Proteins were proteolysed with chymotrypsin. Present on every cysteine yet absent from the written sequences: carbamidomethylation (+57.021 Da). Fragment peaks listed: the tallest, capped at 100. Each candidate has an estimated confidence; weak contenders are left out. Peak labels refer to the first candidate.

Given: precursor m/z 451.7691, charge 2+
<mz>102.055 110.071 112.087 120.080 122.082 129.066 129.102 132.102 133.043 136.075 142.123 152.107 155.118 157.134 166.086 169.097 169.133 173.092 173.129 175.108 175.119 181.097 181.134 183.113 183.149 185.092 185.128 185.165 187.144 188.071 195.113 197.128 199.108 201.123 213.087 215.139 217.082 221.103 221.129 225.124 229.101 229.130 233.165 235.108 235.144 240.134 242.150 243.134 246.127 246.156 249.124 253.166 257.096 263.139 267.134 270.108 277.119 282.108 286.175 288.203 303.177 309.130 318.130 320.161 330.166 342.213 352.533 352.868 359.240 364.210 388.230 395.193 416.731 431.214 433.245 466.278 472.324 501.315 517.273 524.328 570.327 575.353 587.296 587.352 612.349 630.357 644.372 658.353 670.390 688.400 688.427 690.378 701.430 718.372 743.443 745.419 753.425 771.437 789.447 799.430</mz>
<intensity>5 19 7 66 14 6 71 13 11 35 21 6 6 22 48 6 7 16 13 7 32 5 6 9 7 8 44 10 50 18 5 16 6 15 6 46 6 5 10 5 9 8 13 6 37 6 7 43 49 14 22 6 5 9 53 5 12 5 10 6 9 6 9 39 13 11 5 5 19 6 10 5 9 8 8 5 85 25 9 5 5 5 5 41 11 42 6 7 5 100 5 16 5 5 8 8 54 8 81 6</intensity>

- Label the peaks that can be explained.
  [(175.12, "y1"), (246.16, "y2"), (359.24, "y3"), (472.32, "y4"), (587.35, "y5"), (688.40, "y6"), (789.45, "y7"), (215.14, "b2"), (431.21, "b4"), (229.13, "y2-NH3"), (342.21, "y3-NH3"), (570.33, "y5-NH3"), (670.39, "y6-H2O"), (771.44, "y7-H2O"), (197.13, "b2-H2O"), (187.14, "a2"), (318.13, "internal TTD"), (330.17, "internal TDI"), (112.09, "imm(R-NH3)")]

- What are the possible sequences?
  ITTDILAR, confident

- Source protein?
  Eukaryotic initiation factor 4A (inf-1, P27639), residues 323 to 330.

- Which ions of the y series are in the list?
  y1, y2, y3, y4, y5, y6 and y7.

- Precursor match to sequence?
  Against the calculated m/z of 451.7689, the error is +0.4 ppm.

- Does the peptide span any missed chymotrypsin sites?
  n = 1; after L6.